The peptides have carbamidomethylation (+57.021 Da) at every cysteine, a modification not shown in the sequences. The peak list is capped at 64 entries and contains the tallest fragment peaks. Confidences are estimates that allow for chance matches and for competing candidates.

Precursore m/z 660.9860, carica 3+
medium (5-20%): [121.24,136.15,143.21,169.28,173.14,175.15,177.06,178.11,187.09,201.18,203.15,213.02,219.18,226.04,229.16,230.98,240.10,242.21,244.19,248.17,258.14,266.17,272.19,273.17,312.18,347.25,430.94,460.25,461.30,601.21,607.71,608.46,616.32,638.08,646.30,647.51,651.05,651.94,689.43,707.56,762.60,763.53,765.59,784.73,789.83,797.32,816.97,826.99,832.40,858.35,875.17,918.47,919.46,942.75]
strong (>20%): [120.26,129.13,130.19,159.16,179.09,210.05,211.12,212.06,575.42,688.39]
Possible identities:
#1 IDTIAADESFTELDLGDR (90%)
Elemental formula: C84H133N21O34 | Intensity explained: 18% | From protein: Ephrin type-A receptor 5 (EPHA5, P54756) | Order not shown by the fragments: I1-D2, T3-F10, T11-E12, G16-D17
Marked peaks: y1 175.15 | a2 201.18 | b2 229.16 | y2-H2O 272.19 | y2-NH3 273.17 | b3-H2O 312.18 | y3 347.25 | y4 460.25 | y5 575.42 | y6 688.39 | y6 13C 689.43 | y8 918.47

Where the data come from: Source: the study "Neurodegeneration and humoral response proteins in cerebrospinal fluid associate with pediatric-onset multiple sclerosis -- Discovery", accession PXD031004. Source species: Homo sapiens. enzyme=trypsin. The instrument was Orbitrap Fusion. Expect fragment mass errors of up to 0.5 m/z.